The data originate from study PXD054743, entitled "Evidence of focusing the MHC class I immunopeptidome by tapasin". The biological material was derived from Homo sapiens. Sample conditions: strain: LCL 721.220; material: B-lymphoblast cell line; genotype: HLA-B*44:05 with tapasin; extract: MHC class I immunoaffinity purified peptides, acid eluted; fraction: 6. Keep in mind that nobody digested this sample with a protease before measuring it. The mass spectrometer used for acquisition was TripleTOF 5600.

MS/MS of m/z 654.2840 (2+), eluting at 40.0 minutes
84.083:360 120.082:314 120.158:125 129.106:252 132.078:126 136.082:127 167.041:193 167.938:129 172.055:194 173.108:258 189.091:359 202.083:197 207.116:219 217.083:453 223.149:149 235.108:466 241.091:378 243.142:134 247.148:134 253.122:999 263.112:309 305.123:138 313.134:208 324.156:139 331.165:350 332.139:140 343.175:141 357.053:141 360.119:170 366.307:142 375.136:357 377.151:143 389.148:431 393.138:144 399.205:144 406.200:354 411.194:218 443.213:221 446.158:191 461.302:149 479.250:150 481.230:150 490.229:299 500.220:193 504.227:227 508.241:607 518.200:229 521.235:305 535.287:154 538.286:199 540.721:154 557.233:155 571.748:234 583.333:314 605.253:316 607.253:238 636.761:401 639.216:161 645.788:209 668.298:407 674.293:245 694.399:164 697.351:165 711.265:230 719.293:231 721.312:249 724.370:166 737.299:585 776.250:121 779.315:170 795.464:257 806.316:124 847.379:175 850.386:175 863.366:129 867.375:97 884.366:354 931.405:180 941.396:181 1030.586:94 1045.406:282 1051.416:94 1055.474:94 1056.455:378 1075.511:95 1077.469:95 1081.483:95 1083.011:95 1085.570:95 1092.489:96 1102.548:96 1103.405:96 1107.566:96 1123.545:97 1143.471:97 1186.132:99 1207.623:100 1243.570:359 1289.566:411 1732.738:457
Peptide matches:
1. SEKYNDFGNSF [confident, 99%]
Explained intensity: 25%
Source protein: Zinc finger protein 3 (ZNF3, P17036)
Protein's organism: Homo sapiens
Observed mass: 1306.553 Da
Residues whose order the peaks leave open: S1-E2, K3-Y4, N5-D6
Ion assignments: 253.122 (y2+); 217.083 (b2+); 508.241 (b4+); 737.299 (b6+); 884.366 (b7+); 941.396 (b8+); 571.748 (b10++); 235.108 (y2-H2O+); 490.229 (b4-H2O+); 605.253 (b5-NH3+); 719.293 (b6-H2O+); 393.138 (int. YND); 521.235 (int. KYND); 120.082 (imm(F))